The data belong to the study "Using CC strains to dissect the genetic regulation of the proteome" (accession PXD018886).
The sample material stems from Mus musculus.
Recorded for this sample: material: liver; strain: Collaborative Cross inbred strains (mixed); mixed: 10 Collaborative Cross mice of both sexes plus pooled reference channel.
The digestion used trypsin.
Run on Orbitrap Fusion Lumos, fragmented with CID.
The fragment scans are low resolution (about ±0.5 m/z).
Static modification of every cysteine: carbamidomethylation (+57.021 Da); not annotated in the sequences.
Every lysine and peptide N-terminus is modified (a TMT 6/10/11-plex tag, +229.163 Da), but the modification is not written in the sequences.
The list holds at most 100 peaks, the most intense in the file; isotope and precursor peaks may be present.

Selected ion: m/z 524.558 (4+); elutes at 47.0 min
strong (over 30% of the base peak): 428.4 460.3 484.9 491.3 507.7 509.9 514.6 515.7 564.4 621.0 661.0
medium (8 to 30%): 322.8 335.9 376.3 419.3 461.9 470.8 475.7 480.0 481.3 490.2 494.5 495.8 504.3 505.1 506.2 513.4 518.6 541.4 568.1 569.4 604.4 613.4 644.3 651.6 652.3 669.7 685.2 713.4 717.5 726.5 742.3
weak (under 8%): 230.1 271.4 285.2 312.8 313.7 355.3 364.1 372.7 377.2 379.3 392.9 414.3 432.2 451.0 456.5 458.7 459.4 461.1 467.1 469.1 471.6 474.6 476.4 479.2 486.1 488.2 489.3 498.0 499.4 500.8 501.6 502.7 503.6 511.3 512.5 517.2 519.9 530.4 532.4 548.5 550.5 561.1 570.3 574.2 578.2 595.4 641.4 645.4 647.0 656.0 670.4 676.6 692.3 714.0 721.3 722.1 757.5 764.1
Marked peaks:
376.3  y1
644.3  y3
322.8  y3++
757.5  y4
564.4  y8++
621.0  y9++
685.2  y10++
713.4  y11++
509.9  y12+++
432.2  b2
569.4  b3
335.9  b4++
428.4  b6++
484.9  b7++
613.4  b10++
726.5  b12++
661.0  b11-H2O++
507.7  y7++ or y2
541.4  b8++ or a3
377.2  y1 13C
570.3  b3 13C
645.4  y3 13C
Putative IDs:
- TTHTGQILGSLIHMK (prob. 0.99)
Modifications: only the fixed ones
Formula: C87[13C]8H161N23[15N]2O25S
Theoretical neutral mass: 2094.2025 Da
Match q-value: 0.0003
Source protein: Carboxylic ester hydrolase (Ces2h, F6Z9B9)
Residues: 34-48
Measured neutral mass: 2094.203 Da
Order not fixed by the main ion series: T1-T2, L8-S10, H13-M14